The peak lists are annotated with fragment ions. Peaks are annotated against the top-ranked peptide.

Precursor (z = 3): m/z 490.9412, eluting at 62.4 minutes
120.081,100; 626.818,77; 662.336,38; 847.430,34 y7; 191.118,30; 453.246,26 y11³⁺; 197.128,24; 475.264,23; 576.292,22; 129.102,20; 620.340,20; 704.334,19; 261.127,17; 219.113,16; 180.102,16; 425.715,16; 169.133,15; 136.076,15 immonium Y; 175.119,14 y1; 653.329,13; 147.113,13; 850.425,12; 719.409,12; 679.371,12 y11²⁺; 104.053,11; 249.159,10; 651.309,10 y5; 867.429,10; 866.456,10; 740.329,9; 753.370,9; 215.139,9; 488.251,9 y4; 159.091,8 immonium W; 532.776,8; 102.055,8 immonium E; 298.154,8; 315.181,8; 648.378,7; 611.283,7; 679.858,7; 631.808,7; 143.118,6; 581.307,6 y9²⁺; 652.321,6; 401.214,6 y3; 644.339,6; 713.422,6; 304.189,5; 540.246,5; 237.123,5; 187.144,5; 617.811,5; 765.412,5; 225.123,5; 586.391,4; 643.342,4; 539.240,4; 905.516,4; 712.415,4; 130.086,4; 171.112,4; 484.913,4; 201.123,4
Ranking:
1. IPVWKPVYSPER: very likely
PTMs: none; Error: -0.9 ppm; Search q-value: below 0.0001; Neutral mass: 1469.802 Da; Order not shown by the fragments: P2-V3, W4-K5, P6-V7, P10-E11
Probably co-isolated: MPTIC[Carbamidomethyl]GFR, 2+, precursor 491.24. Ions: y4 539.240, y5 652.321, y6 753.370, y7 850.425

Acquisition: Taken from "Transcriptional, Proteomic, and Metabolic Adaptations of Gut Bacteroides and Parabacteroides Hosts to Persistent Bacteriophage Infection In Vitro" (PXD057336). The digestion used trypsin. Which instrument and fragmentation? Orbitrap Exploris 480 and HCD.